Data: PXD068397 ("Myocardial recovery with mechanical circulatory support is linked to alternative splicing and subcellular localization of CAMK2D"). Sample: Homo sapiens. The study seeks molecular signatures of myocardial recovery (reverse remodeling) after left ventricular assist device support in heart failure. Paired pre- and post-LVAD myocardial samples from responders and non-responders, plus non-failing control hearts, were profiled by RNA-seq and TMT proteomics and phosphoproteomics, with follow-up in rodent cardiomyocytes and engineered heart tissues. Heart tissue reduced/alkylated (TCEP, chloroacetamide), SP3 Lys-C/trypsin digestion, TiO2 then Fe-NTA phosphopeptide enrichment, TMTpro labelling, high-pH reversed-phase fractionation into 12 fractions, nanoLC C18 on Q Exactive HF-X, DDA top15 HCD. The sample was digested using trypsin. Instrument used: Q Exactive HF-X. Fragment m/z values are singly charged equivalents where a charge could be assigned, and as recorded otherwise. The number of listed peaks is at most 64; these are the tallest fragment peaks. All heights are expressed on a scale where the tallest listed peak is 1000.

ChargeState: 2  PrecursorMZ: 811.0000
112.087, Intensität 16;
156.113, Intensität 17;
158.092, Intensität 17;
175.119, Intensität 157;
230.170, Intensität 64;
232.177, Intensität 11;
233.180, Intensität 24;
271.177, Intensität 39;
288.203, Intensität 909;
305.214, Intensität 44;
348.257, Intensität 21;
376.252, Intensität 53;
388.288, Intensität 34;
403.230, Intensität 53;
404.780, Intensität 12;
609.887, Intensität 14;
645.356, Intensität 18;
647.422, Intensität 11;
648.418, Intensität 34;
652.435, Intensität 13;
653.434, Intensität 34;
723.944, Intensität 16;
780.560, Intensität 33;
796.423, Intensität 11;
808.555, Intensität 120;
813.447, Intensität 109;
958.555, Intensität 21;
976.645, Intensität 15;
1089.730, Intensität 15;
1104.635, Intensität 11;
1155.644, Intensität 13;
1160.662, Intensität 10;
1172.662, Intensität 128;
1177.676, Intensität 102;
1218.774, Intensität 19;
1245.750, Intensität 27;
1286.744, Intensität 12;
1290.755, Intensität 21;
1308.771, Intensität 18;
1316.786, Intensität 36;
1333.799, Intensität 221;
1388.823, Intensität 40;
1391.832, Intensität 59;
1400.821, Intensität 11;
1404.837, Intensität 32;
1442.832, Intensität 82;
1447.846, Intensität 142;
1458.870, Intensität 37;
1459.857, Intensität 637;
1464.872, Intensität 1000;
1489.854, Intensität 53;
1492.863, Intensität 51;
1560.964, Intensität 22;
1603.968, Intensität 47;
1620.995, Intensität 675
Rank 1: (tmtpro)-AK(tmtpro)PALEDLR
Confidence: 0.99
Close rivals: -
Mods: a TMTpro tag on the N-terminus and a TMTpro tag on K2; Mass error: -0.1 ppm; Intensity explained: 48%; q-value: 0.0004; From protein: Apolipoprotein A-I (APOA1, P02647); Protein positions: 231-239; Residues the ladder does not order: P3-A4
Peak assignments: {"y2": 288.203, "prec": 1620.995, "b7": 1333.799, "y1": 175.119, "b2": 808.555, "y7": 813.447, "b1": 376.252, "y3": 403.230, "intact tag": 305.214, "y2-17": 271.177, "a2": 780.560, "y8": 1245.750, "a1": 348.257, "b6": 1218.774, "y5": 645.356, "y1-17": 158.092, "imm. R-17": 112.087, "b8^2": 723.944, "b4": 976.645, "b5": 1089.730, "b6^2": 609.887, "y7-17": 796.423}